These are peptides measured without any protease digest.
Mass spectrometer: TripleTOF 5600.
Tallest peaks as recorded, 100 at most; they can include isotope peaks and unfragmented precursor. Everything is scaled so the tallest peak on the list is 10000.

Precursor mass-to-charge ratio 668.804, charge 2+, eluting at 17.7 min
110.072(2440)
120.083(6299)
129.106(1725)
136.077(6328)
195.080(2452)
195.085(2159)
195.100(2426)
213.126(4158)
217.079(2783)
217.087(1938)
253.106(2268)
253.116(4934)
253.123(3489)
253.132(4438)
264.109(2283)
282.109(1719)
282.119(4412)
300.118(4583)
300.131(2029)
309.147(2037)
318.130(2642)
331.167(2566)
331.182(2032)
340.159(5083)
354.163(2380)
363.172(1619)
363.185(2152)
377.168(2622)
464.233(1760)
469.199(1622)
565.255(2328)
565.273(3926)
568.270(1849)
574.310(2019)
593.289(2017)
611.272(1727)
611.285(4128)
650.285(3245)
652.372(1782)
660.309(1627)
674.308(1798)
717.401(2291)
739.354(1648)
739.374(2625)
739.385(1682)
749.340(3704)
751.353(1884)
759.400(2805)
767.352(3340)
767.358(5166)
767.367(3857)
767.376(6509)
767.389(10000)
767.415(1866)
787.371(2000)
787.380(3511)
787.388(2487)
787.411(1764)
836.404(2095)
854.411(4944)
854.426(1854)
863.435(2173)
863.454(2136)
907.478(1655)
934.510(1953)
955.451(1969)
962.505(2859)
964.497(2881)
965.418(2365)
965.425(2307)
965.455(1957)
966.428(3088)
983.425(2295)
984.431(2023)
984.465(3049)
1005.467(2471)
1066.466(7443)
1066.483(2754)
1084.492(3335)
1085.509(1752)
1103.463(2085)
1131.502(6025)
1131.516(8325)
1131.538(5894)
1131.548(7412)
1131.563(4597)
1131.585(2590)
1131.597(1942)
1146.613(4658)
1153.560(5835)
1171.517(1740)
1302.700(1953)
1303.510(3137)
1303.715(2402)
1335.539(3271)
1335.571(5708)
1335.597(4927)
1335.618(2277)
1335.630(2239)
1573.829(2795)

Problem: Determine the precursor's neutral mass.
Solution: In daltons, 1335.593, from (m/z − 1.00728) × 2.

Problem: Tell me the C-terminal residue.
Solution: Residue: phenylalanine (F).

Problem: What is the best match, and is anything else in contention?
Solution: GHSVTEGVSETSF (0.99)

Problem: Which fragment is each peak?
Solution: 253.12 y(2), 354.16 y(3), 195.09 b(2), 282.12 b(3), 611.27 b(6), 767.37 b(8), 854.41 b(9), 983.43 b(10), 1084.49 b(11), 1171.52 b(12), 264.11 b(3)-H2O, 363.17 b(4)-H2O, 464.23 b(5)-H2O, 650.29 b(7)-H2O, 749.34 b(8)-H2O, 836.40 b(9)-H2O, 965.43 b(10)-H2O, 1066.48 b(11)-H2O, 110.07 H immonium, 120.08 F immonium, 984.43 b(10) iso1

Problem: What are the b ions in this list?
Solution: b2, b3, b6, b8, b9, b10, b11 and b12.

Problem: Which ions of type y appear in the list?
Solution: y2 and y3.

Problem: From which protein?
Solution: HLA class II histocompatibility antigen, DQ alpha 1 chain (HLA-DQA1, P01909), residues 150 to 162; it is shared, with other genes numbering 1.

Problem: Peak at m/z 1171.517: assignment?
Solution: The signal at m/z 1171.517 is annotated b(12): the first 12 residues (GHSVTEGVSETS), charge 1+.